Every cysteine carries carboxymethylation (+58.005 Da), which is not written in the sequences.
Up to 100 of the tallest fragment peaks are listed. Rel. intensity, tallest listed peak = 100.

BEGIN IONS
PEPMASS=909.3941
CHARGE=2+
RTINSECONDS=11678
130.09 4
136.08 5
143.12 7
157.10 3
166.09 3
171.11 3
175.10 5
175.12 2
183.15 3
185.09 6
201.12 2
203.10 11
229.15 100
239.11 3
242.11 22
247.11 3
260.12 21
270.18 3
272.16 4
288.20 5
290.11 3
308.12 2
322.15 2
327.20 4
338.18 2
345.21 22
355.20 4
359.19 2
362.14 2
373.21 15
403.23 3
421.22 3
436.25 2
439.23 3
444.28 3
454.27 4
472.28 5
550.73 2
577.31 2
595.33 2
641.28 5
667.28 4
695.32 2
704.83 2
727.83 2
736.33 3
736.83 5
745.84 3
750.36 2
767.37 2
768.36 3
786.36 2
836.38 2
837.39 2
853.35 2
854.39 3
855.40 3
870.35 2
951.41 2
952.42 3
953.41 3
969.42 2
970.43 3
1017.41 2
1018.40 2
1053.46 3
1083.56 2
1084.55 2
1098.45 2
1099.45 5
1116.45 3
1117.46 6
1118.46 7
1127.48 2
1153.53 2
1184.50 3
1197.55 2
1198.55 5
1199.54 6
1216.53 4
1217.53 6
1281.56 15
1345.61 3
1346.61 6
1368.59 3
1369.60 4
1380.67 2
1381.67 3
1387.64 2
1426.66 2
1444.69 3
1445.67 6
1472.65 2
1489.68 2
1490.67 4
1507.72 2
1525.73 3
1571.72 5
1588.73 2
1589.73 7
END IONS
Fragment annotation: 136.08 (Imm-Y); 175.12 (y1); 290.11 (b3-18); 308.12 (b3); 641.28 (y11^2); 667.28 (y5); 1127.48 (y9); 1184.50 (y10); 1281.56 (y11); 1368.59 (y12); 1369.60 (y12 iso1)
Candidates:
1. GSYAASPGPTFDAYCPR: strong
Monoisotopic mass: 1816.7726 Da; Backbone bonds with an ion: 7 of 16; Protein: Apical junction component 1 homolog (AJM1, F7DJU4); Residues: 292-308; Stretches of unproven order: G1-Y3, P9-D12, A13-P16

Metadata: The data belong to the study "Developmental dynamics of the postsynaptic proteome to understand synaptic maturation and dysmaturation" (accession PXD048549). Organisms in this study: Callithrix jacchus and Mus musculus. The sample: health: normal; time: adult; extract: postsynaptic density fraction. Digested with trypsin. MS/MS on Q Exactive HF-X, fragmentation by HCD.